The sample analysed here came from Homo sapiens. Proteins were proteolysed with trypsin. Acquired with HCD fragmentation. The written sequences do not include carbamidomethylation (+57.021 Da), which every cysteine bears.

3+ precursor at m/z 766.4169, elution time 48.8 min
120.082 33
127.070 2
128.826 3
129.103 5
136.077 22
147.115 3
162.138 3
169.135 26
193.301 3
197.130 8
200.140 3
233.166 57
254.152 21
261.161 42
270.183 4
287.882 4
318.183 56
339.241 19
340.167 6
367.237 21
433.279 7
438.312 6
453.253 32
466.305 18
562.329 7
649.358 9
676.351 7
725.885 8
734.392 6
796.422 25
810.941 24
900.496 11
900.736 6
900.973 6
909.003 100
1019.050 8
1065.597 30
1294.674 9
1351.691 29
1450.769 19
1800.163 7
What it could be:
* IFGYPVGIVGNN[Deamidated]GVLFSESAKK	0.90
* IFGYPVGIVGN[Deamidated]NGVLFSESAKK	0.10
Error: +8.1 ppm; Explained intensity: 86%; Cleavages seen: 14 of 21; Protein match: Methylcrotonoyl-CoA carboxylase beta chain, mitochondrial (MCCC2, Q9HCC0); Species: Homo sapiens
Assignments, assuming the first: imm F (120.08), y1-H2O (129.10), imm Y (136.08), y1 (147.12), internal-PV-CO (169.14), internal-PV (197.13), internal-AK (200.14), a2 (233.17), internal-PVG (254.15), b2 (261.16), internal-VGI (270.18), b3 (318.18), internal-PVGI (367.24), y4 (433.28), internal-PVGIV (466.31), y5 (562.33), y6 (649.36), y13++ (676.35), y14++ (725.89), b7 (734.39), y7 (796.42), y16++ (810.94), y18-NH3++ (900.50), y18++ (909.00), y20++ (1019.05), y10 (1065.60), y12 (1294.67), y13 (1351.69), y14 (1450.77)